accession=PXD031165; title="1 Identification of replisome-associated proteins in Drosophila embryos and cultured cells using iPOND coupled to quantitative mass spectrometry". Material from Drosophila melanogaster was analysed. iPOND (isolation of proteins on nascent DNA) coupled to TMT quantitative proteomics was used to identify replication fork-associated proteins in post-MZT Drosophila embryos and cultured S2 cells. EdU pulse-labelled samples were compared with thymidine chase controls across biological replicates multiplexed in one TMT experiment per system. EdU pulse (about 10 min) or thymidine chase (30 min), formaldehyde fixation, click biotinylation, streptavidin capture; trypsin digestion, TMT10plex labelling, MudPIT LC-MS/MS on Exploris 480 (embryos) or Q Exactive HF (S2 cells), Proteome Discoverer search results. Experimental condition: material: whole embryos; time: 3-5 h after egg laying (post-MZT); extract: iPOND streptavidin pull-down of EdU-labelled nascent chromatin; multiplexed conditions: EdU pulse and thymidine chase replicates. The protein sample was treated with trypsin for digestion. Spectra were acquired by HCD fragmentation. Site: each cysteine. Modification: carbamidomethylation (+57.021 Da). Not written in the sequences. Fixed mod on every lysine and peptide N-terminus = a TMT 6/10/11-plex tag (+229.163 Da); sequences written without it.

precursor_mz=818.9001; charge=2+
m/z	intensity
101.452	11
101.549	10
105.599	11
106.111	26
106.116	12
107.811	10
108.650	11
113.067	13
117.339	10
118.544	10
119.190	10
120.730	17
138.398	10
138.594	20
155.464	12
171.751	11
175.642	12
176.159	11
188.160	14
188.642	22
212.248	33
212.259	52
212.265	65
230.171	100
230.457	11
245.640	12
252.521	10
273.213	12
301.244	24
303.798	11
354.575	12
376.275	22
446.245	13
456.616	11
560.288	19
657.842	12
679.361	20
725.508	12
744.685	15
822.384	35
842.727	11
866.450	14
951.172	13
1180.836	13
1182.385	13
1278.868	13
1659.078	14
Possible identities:
- SENFDEYM[Oxidation]K - 0.90
Modified residues: oxidation on M8
Calculated monoisotopic mass: 1635.7856 Da
Share of listed intensity explained: 24%
Bond coverage: 4 of 8
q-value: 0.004
Source protein: Fatty acid-binding protein, muscle (fabp, Q8INK3)
Measured neutral mass: 1635.786 Da
Ions assigned: 230.171: cleaved tag, 376.275: y(1), 446.245: b(2), 560.288: b(3), 822.384: b(5), 866.450: y(5)-64